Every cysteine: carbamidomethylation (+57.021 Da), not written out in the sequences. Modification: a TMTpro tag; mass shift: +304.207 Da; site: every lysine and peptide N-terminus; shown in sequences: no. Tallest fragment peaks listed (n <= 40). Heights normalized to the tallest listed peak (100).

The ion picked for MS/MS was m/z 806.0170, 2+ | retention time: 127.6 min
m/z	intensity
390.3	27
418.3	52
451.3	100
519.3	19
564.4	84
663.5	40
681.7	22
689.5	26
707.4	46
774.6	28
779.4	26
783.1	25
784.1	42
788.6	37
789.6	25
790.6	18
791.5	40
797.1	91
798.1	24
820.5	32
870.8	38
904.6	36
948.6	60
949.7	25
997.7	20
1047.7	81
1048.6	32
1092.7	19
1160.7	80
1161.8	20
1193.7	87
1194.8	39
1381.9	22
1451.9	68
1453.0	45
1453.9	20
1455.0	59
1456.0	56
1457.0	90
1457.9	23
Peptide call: ITSTLQVLK, confident
Molecular formula: C61[13C]14H133N13[15N]4O20 | Mass error: -4.3 ppm | Cleavages seen: 7 of 8 | From protein: PDZ domain-containing protein 8 (PDZD8, Q8NEN9) | Residues: 424-432 | Protein's organism: Homo sapiens | Residues the ladder does not order: S3-T4
What each peak is: y1+ (451.3), p-H2O++ (797.1), y8+ (1193.7), y2+ (564.4), b7+ (1047.7), b8+ (1160.7), b6+ (948.6), b1+ (418.3), b4+ (707.4), y4+ (791.5), y3+ (663.5), y8+ 13C (1194.8), y5+ (904.6), b7+ 13C (1048.6), b5+ (820.5), y4-NH3+ (774.6), a1+ (390.3), b4-H2O+ (689.5), b6+ 13C (949.7), b8+ 13C (1161.8), y7+ (1092.7), b2+ (519.3)

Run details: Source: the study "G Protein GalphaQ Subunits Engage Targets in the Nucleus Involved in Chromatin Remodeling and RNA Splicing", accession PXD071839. Organism of origin: Homo sapiens. Conditions of this sample: strain: HEK293A; material: cells; extract: streptavidin pulldown of biotinylated proteins; multiplexed conditions: Galphaq(Q209L)-TurboID, Galphaq(wild type)-TurboID, TurboID-CaaX control. Peptides were generated by digestion with trypsin. Note that the data were acquired on Orbitrap Fusion with CID fragmentation. Expect fragment mass errors of up to 0.5 m/z.